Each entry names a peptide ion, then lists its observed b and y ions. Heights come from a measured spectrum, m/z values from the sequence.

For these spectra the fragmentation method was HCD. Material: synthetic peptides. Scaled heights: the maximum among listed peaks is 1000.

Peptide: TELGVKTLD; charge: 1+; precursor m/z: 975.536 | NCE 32
1. m=231.098 i=410 "b2+"
2. m=247.129 i=60 "y2+"
3. m=344.182 i=150 "b3+"
4. m=401.203 i=860 "b4+"
5. m=476.271 i=1000 "y4+"
6. m=500.271 i=480 "b5+"
7. m=575.340 i=130 "y5+"
8. m=628.366 i=150 "b6+"
9. m=632.361 i=180 "y6+"
10. m=729.414 i=790 "b7+"
11. m=745.445 i=230 "y7+"
12. m=842.498 i=310 "b8+"

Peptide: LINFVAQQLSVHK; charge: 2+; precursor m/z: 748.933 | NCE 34
1. m=147.113 i=613 "y1+"
2. m=227.175 i=371 "b2+"
3. m=284.172 i=387 "y2+"
4. m=341.218 i=661 "b3+"
5. m=383.240 i=113 "y3+"
6. m=470.272 i=290 "y4+"
7. m=488.287 i=177 "b4+"
8. m=505.293 i=48 "y9++"
9. m=578.827 i=65 "y10++"
10. m=583.356 i=145 "y5+"
11. m=587.355 i=81 "b5+"
12. m=635.849 i=113 "y11++"
13. m=711.415 i=145 "y6+"
14. m=839.473 i=210 "y7+"
15. m=910.510 i=1000 "y8+"
16. m=1009.579 i=532 "y9+"
17. m=1156.647 i=210 "y10+"
18. m=1270.690 i=258 "y11+"

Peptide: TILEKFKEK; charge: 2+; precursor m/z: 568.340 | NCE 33
1. m=147.113 i=130 "y1+"
2. m=215.139 i=710 "b2+"
3. m=276.155 i=100 "y2+"
4. m=276.163 i=90 "y4++"
5. m=328.223 i=90 "b3+"
6. m=340.211 i=30 "y5++"
7. m=404.250 i=250 "y3+"
8. m=404.732 i=30 "y6++"
9. m=457.266 i=50 "b4+"
10. m=461.274 i=410 "y7++"
11. m=517.816 i=130 "y8++"
12. m=551.319 i=350 "y4+"
13. m=585.361 i=10 "b5+"
14. m=679.414 i=380 "y5+"
15. m=732.429 i=50 "b6+"
16. m=808.456 i=440 "y6+"
17. m=921.540 i=1000 "y7+"
18. m=989.567 i=40 "b8+"
19. m=1034.625 i=20 "y8+"

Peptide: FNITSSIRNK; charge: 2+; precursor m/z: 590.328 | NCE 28
1. m=147.113 i=125 "y1+"
2. m=261.156 i=31 "y2+"
3. m=262.119 i=969 "b2+"
4. m=375.203 i=156 "b3+"
5. m=403.230 i=31 "y7++"
6. m=417.257 i=31 "y3+"
7. m=459.772 i=219 "y8++"
8. m=476.250 i=62 "b4+"
9. m=516.793 i=188 "y9++"
10. m=530.341 i=94 "y4+"
11. m=617.373 i=219 "y5+"
12. m=704.405 i=562 "y6+"
13. m=805.453 i=1000 "y7+"
14. m=918.537 i=469 "y8+"
15. m=1032.580 i=62 "y9+"
16. m=1033.542 i=62 "b9+"

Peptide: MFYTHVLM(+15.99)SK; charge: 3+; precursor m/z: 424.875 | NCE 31
1. m=147.113 i=220 "y1+"
2. m=234.145 i=330 "y2+"
3. m=279.116 i=90 "b2+"
4. m=365.699 i=1000 "y6++"
5. m=381.180 i=310 "y3+"
6. m=416.223 i=740 "y7++"
7. m=494.264 i=730 "y4+"
8. m=497.755 i=420 "y8++"
9. m=571.289 i=390 "y9++"
10. m=593.333 i=670 "y5+"
11. m=730.392 i=490 "y6+"
12. m=831.439 i=400 "y7+"